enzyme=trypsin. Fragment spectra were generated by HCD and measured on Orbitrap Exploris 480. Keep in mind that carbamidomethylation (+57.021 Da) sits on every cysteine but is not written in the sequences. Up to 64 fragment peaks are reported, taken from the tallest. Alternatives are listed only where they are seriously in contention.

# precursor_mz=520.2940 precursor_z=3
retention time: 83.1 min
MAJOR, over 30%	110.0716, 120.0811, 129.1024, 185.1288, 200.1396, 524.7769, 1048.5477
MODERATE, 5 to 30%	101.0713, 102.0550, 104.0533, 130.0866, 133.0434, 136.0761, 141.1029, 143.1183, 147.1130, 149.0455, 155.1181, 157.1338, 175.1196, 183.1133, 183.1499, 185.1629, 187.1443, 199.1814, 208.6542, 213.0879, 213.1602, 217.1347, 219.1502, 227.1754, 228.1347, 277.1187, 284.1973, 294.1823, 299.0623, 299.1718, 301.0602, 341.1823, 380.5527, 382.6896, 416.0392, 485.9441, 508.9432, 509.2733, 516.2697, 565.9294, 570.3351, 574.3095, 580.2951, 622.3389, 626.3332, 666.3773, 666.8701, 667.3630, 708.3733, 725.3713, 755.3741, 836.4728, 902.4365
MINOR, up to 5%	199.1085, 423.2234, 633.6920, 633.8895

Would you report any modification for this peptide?
No modification to report.

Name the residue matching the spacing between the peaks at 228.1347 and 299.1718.
With a residue mass of 71.0371, alanine (A) matches the gap of 71.0371.

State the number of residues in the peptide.
The peptide is 13 residues long.

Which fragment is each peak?
102.0550 immonium E, 120.0811 immonium F, 129.1024 y(1)-H2O, 130.0866 y(1)-NH3, 147.1130 y(1), 157.1338 internal IA-CO, 185.1288 internal IA, 200.1396 a(2), 213.0879 internal PD, 213.1602 internal LV, 228.1347 b(2), 277.1187 internal EF, 284.1973 internal ALV, 294.1823 y(2), 299.1718 b(3), 341.1823 internal PDK, 423.2234 y(3), 516.2697 y(8)-NH3++, 524.7769 y(8)++, 574.3095 y(9)++, 622.3389 y(10)-NH3++, 626.3332 internal PDKWV, 666.3773 y(11)++, 708.3733 y(5), 755.3741 internal PDKWVE, 836.4728 y(6), 1048.5477 y(8)

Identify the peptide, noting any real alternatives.
1) NIALVPDKWVEFK	very high

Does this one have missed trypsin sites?
It contains 1, located after K8.

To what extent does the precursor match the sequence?
Calculated m/z 520.2924 implies an error of +3.0 ppm.

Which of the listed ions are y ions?
y1, y2, y3, y5, y6, y8, y9 and y11.